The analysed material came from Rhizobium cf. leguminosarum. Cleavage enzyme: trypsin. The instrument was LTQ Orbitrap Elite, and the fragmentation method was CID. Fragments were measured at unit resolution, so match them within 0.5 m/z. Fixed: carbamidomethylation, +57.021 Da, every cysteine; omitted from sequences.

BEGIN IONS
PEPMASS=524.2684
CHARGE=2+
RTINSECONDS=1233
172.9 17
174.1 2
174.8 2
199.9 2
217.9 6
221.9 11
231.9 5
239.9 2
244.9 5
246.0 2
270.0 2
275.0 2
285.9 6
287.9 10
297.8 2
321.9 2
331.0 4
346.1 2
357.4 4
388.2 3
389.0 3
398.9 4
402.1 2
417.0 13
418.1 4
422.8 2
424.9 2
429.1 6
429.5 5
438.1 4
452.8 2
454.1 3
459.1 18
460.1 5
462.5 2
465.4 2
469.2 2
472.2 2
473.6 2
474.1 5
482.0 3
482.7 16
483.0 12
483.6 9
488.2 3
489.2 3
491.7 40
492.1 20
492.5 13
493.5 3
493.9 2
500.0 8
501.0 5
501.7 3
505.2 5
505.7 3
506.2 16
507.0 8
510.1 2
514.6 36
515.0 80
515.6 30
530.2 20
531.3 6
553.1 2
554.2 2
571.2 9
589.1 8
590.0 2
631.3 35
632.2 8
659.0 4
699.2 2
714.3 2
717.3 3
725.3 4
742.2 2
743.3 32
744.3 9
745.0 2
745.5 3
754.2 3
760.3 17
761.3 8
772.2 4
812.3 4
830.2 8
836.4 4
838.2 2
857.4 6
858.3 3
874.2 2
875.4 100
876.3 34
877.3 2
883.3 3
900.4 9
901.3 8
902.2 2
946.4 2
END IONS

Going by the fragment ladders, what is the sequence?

A neutral mass of 1046.522 Da follows from the precursor at m/z 524.2684 with charge 2+.

Starting from water plus a proton (19.018), the y series reads from the C-terminus:
y2 217.9: +198.9 = maybe A + K/Q; order not shown
y3 331.0: +113.1 = L/I
y4 402.1: +71.1 = A
y5 459.1: +57.0 = G
y6 530.2: +71.1 = A
y7 631.3: +101.1 = T
y8 760.3: +129.0 = E
y9 875.4: +115.1 = D
Gap between the last y ion and the whole peptide (MH+): 172.1 = maybe A + T, or D + G; order not shown

b ladder, read from the N-terminal end, beginning with a proton (1.007):
b2 172.9: +171.9 = maybe A + T, or D + G; order not shown
b3 287.9: +115.0 = D
b4 417.0: +129.1 = E
b6 589.1: +172.1 = maybe A + T, or D + G; order not shown
b(n) 717.3: +128.2 = maybe K/Q, or A + G; order not shown
b(n) 830.2: +112.9 = L/I
b(n) 901.3: +71.1 = A
From the last b ion to the whole peptide (MH+, less water): 128.2 = K/Q

From these steps alone: [gap 171.9]DETAGALA(K/Q). I and L are not distinguished.

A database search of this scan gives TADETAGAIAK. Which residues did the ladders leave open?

The gap of 171.9 is TA, calculated 172.085.
The peptide's calculated mass is 1046.524 Da.

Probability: 99%
Interpreted peaks: b2 at 172.9; y2 at 217.9; b3 at 287.9; y3 at 331.0; b4-18 at 398.9; y4 at 402.1; b4 at 417.0; b4 M+1 at 418.1; y5 at 459.1; y5 M+1 at 460.1; b5-18 at 500.0; precursor-18^2+ at 515.0; y6 at 530.2; y6 M+1 at 531.3; b6-18 at 571.2; b6 at 589.1; b6 M+1 at 590.0; y7 at 631.3; y7 M+1 at 632.2; b8-18 at 699.2; b8 at 717.3; y8 at 760.3; y8 M+1 at 761.3; b9-18 at 812.3; b9 at 830.2; y9-18 at 857.4; y9 at 875.4; y9 M+1 at 876.3; b10-18 at 883.3; b10 at 901.3; b10 M+1 at 902.2